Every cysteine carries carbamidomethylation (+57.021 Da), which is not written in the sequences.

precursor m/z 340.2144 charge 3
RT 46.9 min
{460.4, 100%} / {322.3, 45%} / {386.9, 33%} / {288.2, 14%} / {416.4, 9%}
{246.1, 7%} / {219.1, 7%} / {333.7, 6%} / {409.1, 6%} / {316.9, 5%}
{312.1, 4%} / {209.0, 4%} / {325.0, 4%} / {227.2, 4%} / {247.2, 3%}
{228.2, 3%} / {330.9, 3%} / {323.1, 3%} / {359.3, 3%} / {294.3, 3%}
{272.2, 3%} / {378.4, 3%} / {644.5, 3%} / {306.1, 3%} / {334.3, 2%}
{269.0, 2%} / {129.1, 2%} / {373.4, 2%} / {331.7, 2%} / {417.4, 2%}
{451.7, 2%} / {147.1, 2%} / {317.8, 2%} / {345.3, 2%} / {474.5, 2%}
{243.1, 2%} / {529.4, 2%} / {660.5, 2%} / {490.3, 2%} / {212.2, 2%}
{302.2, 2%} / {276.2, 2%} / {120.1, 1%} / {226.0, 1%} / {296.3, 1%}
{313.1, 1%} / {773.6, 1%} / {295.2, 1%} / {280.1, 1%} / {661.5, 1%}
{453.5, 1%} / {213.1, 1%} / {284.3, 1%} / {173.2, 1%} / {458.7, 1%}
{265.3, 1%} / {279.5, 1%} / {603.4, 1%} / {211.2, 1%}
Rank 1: VFKDIGIVK (99%)
PTMs: none; Elemental formula: C49H83N11O12; Monoisotopic mass: 1017.6223 Da; Precursor error: -0.9 ppm; Cleavages seen: 5 of 8; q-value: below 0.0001; Source protein: Peroxide-responsive repressor PerR (perR, Q9RQL3); Protein positions: 71-79; Protein's organism: Staphylococcus aureus; Residues whose order the peaks leave open: D4-I5, I7-K9
Peak annotations: 129.1: y1-H2O, 219.1: a2, 330.9: b6^2, 359.3: y3, 386.9: y7^2, 416.4: y4, 417.4: y4+i, 460.4: y8^2, 644.5: y6

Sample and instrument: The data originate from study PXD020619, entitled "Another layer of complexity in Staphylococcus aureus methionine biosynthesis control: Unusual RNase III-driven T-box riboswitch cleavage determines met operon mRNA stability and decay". The specimen is from Staphylococcus aureus subsp. aureus str. Newman. Sample details: strain: Newman; material: cells; medium: chemically defined medium without methionine; treatment: methionine addition after methionine deprivation; dose: 10 mM methionine; time: 60 min after methionine addition; method: Orbitrap Elite, label-free. The enzyme used for digestion was trypsin. The fragments were produced by CID. Fragments were measured at unit resolution, so match them within 0.5 m/z.